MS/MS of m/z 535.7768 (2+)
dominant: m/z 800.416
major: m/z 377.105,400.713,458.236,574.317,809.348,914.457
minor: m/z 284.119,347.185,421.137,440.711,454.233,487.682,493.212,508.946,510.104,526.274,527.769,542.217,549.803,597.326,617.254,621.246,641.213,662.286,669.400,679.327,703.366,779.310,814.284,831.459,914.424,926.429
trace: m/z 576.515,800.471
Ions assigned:
- y7(2+), 400.713
- int. PENL, 454.233
- y5, 574.317
- y6, 703.366
- y7, 800.416
- y8, 914.457
Putative peptide: GVNPENLEAK
Confidence: 0.90
Mods: none
Elemental formula: C45H75N13O17
Theoretical neutral mass: 1069.5404 Da
Bonds covered: 4 of 9
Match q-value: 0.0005
Protein match: Thrombospondin type 3 repeat-containing protein (SAMN05444388_109118, A0A1M5S404)
Residues: 442-451
Taxon: Flavobacterium johnsoniae

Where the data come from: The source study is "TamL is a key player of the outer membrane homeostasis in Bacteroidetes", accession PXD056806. The sample was obtained from Flavobacterium johnsoniae. Sample conditions: medium: CYE medium. The sample was digested using trypsin. The measurements were made on timsTOF Pro.